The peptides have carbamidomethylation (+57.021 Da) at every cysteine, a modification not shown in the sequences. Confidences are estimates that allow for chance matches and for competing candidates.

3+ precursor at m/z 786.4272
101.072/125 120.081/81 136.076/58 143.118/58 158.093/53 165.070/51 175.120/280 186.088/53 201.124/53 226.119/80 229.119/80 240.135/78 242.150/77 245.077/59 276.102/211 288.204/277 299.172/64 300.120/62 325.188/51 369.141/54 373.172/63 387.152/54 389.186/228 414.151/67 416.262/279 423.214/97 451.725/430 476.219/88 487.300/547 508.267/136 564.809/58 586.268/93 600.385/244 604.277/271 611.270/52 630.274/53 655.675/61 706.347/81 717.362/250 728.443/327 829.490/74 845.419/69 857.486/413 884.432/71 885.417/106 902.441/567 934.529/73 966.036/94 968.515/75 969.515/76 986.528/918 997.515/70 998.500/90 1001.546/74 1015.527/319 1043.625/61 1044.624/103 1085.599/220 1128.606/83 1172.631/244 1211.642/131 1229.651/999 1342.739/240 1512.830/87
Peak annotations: 175.120 [y1] | 288.204 [y2] | 416.262 [y3] | 487.300 [y4] | 600.385 [y5] | 728.443 [y6] | 857.486 [y7] | 986.528 [y8] | 1085.599 [y9] | 1172.631 [y10] | 1229.651 [y11] | 1342.739 [y12] | 1512.830 [y14] | 276.102 [b2] | 389.186 [b3] | 476.219 [b4] | 604.277 [b5] | 717.362 [b6] | 845.419 [b7] | 902.441 [b8] | 1015.527 [b9] | 1128.606 [b10] | 158.093 [y1-NH3] | 968.515 [y8-H2O] | 1211.642 [y11-H2O] | 325.188 [b3-CH4SO] | 586.268 [b5-H2O] | 884.432 [b8-H2O] | 885.417 [b8-NH3] | 997.515 [b9-H2O] | 998.500 [b9-NH3] | 186.088 [int(QG)] | 201.124 [int(LS)] | 229.119 [int(VE)] | 242.150 [int(QL)] | 299.172 [int(IQG)] | 369.141 [int(EEQ-H2O)] | 373.172 [int(GSVE)] | 387.152 [int(EEQ)] | 101.072 [immonium Q] | 969.515 [y8-H2O isotope]
Best hit: M[Oxidation]QLSQIQGLIGSVEEQLAQLR (99%)
Theoretical neutral mass: 2356.2420 Da
Explained intensity: 81%
From protein: Keratin, type I cytoskeletal 16 (KRT16, P08779)
Protein positions: 370-390
Taxon: Homo sapiens
Observed mass: 2356.260 Da
Residues whose order the peaks leave open: M1-Q2

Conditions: The sample originates from Homo sapiens. Sample conditions: material: stimulated saliva; extract: LysC and trypsin digest; method: nano-LC C18 reversed phase, Q Exactive HF, top12 DDA HCD. Fragmentation = HCD.